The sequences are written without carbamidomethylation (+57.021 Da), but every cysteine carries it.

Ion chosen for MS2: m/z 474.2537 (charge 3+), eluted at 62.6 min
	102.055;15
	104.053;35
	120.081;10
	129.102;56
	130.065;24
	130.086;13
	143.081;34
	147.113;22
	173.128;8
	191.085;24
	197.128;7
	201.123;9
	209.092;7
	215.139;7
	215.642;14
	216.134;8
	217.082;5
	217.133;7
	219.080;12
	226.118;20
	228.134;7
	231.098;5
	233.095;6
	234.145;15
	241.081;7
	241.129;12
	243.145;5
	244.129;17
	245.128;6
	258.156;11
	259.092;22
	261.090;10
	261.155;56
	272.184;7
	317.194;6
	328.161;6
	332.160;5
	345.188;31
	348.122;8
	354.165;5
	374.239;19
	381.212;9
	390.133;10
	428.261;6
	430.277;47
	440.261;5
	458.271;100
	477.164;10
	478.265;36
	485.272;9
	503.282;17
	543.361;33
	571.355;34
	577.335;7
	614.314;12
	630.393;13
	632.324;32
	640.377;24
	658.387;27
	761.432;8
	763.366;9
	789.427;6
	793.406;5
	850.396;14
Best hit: TRSLISMEEINK
Probability correct: 99%
Mods: none
Monoisotopic mass: 1419.7392 Da
Share of listed intensity explained: 77%
Bonds covered: 10 of 11
From protein: Translin-associated protein X (Tsnax, Q9QZE7)
Observed mass: 1419.739 Da
Ion assignments:
| m/z | ion |
|---|---|
| 147.113 | y1 |
| 261.155 | y2 |
| 374.239 | y3 |
| 503.282 | y4 |
| 632.324 | y5 |
| 763.366 | y6 |
| 850.396 | y7 |
| 258.156 | b2 |
| 345.188 | b3 |
| 458.271 | b4 |
| 571.355 | b5 |
| 658.387 | b6 |
| 789.427 | b7 |
| 129.102 | y1-H2O |
| 130.086 | y1-NH3 |
| 243.145 | y2-H2O |
| 244.129 | y2-NH3 |
| 485.272 | y4-H2O |
| 614.314 | y5-H2O |
| 241.129 | b2-NH3 |
| 328.161 | b3-NH3 |
| 440.261 | b4-H2O |
| 640.377 | b6-H2O |
| 317.194 | a3 |
| 430.277 | a4 |
| 543.361 | a5 |
| 630.393 | a6 |
| 761.432 | a7 |
| 173.128 | internal SL-CO |
| 191.085 | internal SM-CO |
| 201.123 | internal SL |
| 219.080 | internal SM |
| 228.134 | internal IN |
| 231.098 | internal EE-CO |
| 233.095 | internal ME-CO |
| 241.081 | internal EE-H2O |
| 259.092 | internal EE |
| 261.090 | internal ME |
| 348.122 | internal SME |
| 390.133 | internal MEE |
| 477.164 | internal SMEE |
| 102.055 | imm. E |
| 104.053 | imm. M |
Apparently also in the isolation window: SKITVTSEVPFSK, charge 3, m/z 474.93; its peaks: b2 216.134, y2 234.145, y3 381.212, y4 478.265, y5 577.335, y7 793.406

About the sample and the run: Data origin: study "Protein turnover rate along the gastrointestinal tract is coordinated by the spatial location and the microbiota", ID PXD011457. The specimen is from Mus musculus. The digesting enzyme was trypsin. Peptide fragmentation: HCD.